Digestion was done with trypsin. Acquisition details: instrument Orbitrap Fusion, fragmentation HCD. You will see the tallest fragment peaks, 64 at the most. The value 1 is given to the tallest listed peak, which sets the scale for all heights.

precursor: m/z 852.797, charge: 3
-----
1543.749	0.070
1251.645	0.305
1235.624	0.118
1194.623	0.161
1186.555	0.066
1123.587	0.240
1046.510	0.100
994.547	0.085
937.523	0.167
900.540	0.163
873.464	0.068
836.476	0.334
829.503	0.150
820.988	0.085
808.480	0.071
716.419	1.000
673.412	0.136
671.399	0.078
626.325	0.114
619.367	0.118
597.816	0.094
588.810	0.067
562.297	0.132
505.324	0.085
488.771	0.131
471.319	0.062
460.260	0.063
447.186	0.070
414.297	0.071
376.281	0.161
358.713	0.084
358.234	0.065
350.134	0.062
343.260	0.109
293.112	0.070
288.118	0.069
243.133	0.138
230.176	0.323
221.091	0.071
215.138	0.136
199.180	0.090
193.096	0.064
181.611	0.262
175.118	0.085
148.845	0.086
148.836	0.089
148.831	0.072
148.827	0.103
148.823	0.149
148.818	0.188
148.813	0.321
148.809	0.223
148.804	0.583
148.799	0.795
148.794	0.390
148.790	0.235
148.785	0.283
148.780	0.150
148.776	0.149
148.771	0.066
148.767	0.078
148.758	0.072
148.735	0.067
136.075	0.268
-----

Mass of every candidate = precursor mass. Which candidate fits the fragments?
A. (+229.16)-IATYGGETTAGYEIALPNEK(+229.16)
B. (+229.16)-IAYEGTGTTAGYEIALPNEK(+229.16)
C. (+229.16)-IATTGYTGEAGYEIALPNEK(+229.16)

Selected: C, (+229.16)-IATTGYTGEAGYEIALPNEK(+229.16). Matching the b and y ions to the spectrum gives 13 for A, 13 for B and 17 for C.

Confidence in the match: 0.99
Interpreted peaks:
716.419  y4
836.476  b6
1251.645  b11
136.075  imm(Y)
1123.587  b9
937.523  b7
900.540  y6
376.281  y1
1194.623  b10
829.503  y5
673.412  b5
619.367  y3
343.260  b1
505.324  y2
994.547  b8
358.713  y4^2
414.297  b2
808.480  a6
1543.749  b13
288.118  internal TGE
350.134  internal GYE